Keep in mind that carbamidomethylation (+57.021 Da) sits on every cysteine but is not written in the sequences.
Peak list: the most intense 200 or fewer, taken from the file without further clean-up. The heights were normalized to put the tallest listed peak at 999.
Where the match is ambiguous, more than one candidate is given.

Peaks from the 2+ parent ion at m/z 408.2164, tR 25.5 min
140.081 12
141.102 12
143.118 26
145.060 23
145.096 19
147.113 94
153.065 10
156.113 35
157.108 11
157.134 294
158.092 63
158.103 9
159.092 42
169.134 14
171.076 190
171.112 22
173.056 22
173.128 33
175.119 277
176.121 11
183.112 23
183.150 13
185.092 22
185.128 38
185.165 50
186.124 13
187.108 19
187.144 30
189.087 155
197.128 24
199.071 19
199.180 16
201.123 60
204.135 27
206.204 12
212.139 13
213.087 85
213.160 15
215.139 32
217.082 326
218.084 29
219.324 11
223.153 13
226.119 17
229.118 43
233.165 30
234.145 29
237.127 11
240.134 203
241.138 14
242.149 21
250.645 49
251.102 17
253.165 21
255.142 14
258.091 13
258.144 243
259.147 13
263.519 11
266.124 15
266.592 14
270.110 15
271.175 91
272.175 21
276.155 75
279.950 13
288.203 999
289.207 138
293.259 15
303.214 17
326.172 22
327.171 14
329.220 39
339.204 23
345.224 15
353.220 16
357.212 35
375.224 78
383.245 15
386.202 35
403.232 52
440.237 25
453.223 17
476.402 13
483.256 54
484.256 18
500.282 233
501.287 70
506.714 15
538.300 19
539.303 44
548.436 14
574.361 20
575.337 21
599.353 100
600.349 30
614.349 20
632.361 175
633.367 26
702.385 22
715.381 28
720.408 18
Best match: TDVPDLR (99%)
Modified residues: none
Molecular formula: C34H58N10O13
Theoretical neutral mass: 814.4185 Da
Bonds covered: 5 of 6
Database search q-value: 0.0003
Protein: Alpha-aminoadipate reductase (MMYC01_203516, A0A175W7A4)
Species: Madurella mycetomatis
Measured neutral mass: 814.418 Da
Order not shown by the fragments: T1-D2
Matched peaks: y_1-H2O 157.108, y_1-NH3 158.092, internal VP-CO 169.134, y_1 175.119, y_1 isotope 176.121, internal PD-CO 185.092, a_2 189.087, internal VP 197.128, b_2-H2O 199.071, internal DL-CO 201.123, internal PD 213.087, b_2 217.082, b_2 isotope 218.084, internal DL 229.118, y_4 2+ 250.645, y_2-NH3 271.175, y_2 288.203, y_2 isotope 289.207, internal PDL 326.172, y_3-NH3 386.202, y_3 403.232, y_4-NH3 483.256, y_4-NH3 isotope 484.256, y_4 500.282, y_4 isotope 501.287, y_5 599.353

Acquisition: The sample was prepared from Madurella mycetomatis. The sample: strain: MM55; material: mycelia; treatment: iron limitation; time: 7 days; medium: iron-deplete yeast nitrogen base with glucose and glutamine, pH 6.5; extract: SDS lysate, FASP tryptic digest. Protease for the digest: trypsin. Spectra were recorded on Q Exactive using HCD fragmentation.